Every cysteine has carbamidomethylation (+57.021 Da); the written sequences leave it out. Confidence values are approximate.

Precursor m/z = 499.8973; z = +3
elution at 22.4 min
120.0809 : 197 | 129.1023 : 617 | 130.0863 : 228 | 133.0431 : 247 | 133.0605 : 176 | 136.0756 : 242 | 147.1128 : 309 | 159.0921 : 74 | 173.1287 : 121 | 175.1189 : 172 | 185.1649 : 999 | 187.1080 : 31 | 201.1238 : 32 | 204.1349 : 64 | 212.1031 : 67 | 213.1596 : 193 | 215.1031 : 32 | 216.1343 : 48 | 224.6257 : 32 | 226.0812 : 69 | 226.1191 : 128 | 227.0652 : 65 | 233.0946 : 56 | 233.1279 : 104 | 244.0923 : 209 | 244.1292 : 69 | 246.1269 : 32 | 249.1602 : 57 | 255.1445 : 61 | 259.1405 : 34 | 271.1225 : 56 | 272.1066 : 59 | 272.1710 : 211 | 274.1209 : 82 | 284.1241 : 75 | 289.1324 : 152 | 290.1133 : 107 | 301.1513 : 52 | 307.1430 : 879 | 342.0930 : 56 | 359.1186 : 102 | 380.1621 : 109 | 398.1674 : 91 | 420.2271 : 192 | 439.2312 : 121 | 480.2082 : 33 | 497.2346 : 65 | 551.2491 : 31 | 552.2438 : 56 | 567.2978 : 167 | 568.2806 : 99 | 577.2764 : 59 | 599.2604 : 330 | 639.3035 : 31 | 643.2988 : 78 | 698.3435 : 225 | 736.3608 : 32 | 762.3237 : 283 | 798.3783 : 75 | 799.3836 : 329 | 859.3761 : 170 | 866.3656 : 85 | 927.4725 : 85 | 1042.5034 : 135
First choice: NPDAVAAPYCYTR
P(correct): 99%
Runners-up: n/a
PTMs: only the fixed ones
Chemical formula: C65H96N18O21S
Precursor mass error: -1.2 ppm
Cleavages seen: 8 of 12
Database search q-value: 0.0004
Protein match: Apolipoprotein(a) (LPA, P08519)
Species: Homo sapiens
Neutral mass: 1496.670 Da
Order not fixed by the main ion series: N1-P2, D3-A4, Y11-T12
Identified fragments: y(4) 599.2604 | y(5) 762.3237 | C(cam) immonium 133.0431 | Y immonium 136.0756 | y(1) 175.1189 | y(6) 859.3761 | y(3) 439.2312 | b(4) 398.1674 | internal-PDA 284.1241 | b(2) 212.1031 | b(5) 497.2346 | y(10)-H2O 2+ 577.2764 | y(2)-NH3 259.1405 | b(5)-NH3 480.2082 | b(8) 736.3608 | b(7) 639.3035 | b(6)-NH3 551.2491
Likely co-fragmented peptide: LVDQDKTMFICK/3 at m/z 499.92, with y(1) 147.1128 | b(2) 213.1596 | y(2) 307.1430 | y(3) 420.2271 | y(4) 567.2978 | y(6) 799.3836 | y(7) 927.4725 | y(8) 1042.5034

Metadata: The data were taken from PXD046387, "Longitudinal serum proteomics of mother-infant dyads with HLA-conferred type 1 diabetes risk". Sampled organism(s): Homo sapiens. Conditions of this sample: material: serum; clinical group: HLA-conferred type 1 diabetes risk. Enzymatic digestion was performed using trypsin. Spectra were recorded on Q Exactive HF using HCD fragmentation.